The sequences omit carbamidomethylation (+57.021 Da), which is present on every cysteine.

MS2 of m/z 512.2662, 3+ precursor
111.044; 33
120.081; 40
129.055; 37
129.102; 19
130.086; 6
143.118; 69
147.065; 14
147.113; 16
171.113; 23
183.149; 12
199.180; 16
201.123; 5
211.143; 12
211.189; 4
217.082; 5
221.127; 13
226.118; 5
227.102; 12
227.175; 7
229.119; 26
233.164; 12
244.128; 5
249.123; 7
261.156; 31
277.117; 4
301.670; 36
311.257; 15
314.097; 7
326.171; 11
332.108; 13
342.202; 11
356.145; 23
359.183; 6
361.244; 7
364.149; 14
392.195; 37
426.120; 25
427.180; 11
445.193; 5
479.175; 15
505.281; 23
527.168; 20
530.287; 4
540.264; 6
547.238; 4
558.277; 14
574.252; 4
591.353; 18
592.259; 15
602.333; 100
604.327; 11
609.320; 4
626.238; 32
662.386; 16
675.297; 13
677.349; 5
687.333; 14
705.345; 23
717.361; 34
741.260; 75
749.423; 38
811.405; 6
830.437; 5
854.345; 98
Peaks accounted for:
* 120.081 = imm. F
* 129.102 = y1-H2O
* 130.086 = y1-NH3
* 147.113 = y1
* 199.180 = a2
* 227.175 = b2
* 244.128 = y2-NH3
* 261.156 = y2
* 301.670 = y5^2
* 314.097 = int(DSE-H2O)
* 326.171 = int(IDP)
* 332.108 = int(DSE)
* 342.202 = b3
* 359.183 = y6^2
* 364.149 = int(SEF)
* 392.195 = y3
* 445.193 = int(LDSE)
* 479.175 = int(DSEF)
* 505.281 = y4
* 540.264 = b5-H2O
* 558.277 = b5
* 602.333 = y5
* 677.349 = a6
* 687.333 = b6-H2O
* 705.345 = b6
* 717.361 = y6
* 830.437 = y7
Peptide call: LLDSEFIDPLMNK
Reliability: 99%
PTMs: none
Formula: C69H111N15O22S
Error: +1.2 ppm
Protein: RNA polymerase II elongation factor ELL2 (ELL2, O00472)

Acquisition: Taxonomy: Homo sapiens. Peptides were produced with trypsin as the protease. Acquired with HCD fragmentation.